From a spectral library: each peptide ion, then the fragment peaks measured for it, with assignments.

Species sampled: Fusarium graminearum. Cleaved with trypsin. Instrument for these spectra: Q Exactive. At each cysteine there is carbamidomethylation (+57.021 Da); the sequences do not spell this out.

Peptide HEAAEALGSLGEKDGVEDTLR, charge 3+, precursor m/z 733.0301
175.12;26 y1
201.09;15 int EA
239.11;42 a2
249.10;30 b2-H2O
267.11;100 b2
272.13;24 int EAA
320.14;30 b3-H2O
338.15;17 b3
389.25;54 y3
504.28;15 y4
516.77;20 y9^2+
538.23;24 b5
609.26;45 b6
633.32;22 y5
722.35;20 b7
727.36;28 p-NH3^3+
738.37;21 y14^2+
738.88;26
779.37;18 b8
789.41;74 y7
794.91;14 y15^2+
795.42;18 y15^2+ iso1
815.37;16
830.44;24 y16^2+
848.39;29 b9-H2O
866.40;28 b9
895.47;18
904.44;90 y8
930.48;15 y18^2+
930.98;24 y18^2+ iso1
965.99;55 y19^2+
966.49;83 y19^2+ iso1
1030.51;27 y20^2+
1032.54;38 y9
1161.58;14 y10
1165.55;15 b12
1218.60;57 y11
1331.68;18 y12
1475.74;24 y14
1476.73;31
Confidence: very strong, 99%

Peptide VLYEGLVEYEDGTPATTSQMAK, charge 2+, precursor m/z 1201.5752
185.17;12 a2
213.16;20 b2
270.18;9 int GLV
293.11;17 int YE
300.16;10 int EGL
349.19;9 y3
350.14;22 int YEG
376.22;8 b3
381.21;10
399.22;14 int EGLV
435.23;9
463.22;17 int LYEG
477.25;7 y4
505.27;6 b4
512.31;9
517.27;11
534.29;12 a5
562.29;22 b5
564.28;24 y5
576.30;11
586.29;8 int PATTSQ
630.35;10
647.38;15 a6
661.36;8
665.33;19 y6
675.37;30 b6
766.38;23 y7
774.44;11 b7
903.49;7 b8
934.47;100 y9
1035.51;10 y10
1092.54;40 y11
1207.56;27 y12
1318.59;7 y13-H2O
1336.61;28 y13
1499.67;36 y14
1610.71;14 y15-H2O
1628.72;43 y15
1727.79;26 y16
1897.90;7 y18
Confidence: very strong, 99%